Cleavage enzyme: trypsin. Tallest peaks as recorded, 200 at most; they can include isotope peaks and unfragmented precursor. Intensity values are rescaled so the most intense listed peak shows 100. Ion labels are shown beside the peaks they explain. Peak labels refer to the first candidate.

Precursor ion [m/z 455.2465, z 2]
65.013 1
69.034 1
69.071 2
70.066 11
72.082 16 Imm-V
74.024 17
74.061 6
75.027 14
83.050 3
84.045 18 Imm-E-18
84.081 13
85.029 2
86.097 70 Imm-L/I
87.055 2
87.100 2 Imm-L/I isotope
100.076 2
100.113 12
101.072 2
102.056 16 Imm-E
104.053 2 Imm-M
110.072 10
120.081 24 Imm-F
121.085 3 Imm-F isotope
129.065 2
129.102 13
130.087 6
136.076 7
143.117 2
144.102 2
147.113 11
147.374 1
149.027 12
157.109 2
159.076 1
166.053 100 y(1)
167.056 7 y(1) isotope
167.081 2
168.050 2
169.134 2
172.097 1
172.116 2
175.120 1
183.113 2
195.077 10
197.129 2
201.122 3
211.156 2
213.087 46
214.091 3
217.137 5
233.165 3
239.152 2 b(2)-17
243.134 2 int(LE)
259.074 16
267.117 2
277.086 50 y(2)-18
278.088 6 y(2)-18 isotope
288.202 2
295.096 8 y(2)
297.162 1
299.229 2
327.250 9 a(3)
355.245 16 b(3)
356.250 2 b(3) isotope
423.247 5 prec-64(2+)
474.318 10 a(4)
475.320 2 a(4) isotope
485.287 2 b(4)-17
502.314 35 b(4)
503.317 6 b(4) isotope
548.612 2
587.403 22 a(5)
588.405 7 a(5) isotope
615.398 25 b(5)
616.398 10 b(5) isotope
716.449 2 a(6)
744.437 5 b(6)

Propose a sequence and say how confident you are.
RVVFLEM(+15.99)
Confidence in the match: 0.95